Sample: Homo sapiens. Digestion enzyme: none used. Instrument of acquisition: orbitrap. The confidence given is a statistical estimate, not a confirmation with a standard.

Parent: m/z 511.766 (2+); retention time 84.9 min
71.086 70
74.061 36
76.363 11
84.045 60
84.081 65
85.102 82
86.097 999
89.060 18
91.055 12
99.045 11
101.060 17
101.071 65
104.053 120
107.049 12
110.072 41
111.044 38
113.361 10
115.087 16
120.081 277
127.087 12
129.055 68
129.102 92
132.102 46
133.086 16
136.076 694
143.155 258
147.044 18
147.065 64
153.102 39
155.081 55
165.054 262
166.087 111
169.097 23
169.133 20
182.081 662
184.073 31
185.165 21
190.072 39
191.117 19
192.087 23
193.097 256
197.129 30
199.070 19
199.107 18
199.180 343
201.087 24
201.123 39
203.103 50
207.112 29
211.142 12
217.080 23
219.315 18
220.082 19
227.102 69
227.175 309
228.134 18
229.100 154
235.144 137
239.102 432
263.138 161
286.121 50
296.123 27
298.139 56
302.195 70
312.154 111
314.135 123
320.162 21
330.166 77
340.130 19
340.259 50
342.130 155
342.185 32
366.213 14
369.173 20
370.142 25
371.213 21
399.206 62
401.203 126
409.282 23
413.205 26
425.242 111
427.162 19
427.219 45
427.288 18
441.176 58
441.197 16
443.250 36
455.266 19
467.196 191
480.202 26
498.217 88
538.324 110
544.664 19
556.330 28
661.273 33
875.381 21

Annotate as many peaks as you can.
y_1 +Y	182.081
y_2 +G	239.102
y_3 +M	370.142
y_4 +P	467.196
b_2 +II	227.175
b_3 +I	340.259
b_4 +S	427.288
b_5 +E	556.330
b_4-H2O	409.282
b_5-H2O	538.324
a_2	199.180
int(SE-H2O)	199.070
int(EP-CO)	199.107
int(IS)	201.123
int(SE)	217.080
int(EP)	227.102
int(PM)	229.100
int(PMG)	286.121
int(SEP-H2O)	296.123
int(ISE-H2O)	312.154
int(SEP)	314.135
int(ISE)	330.166
int(ISEP)	427.219
int(IISE)	443.250
E-H2O immonium	84.045
L/I immonium	86.097
M immonium	104.053
Y immonium	136.076

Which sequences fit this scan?
IIISEPMGY (secure, 99%)

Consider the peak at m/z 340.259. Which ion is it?
You are looking at b_3 at m/z 340.259, which corresponds to the first 3 residues (III), charge 1+.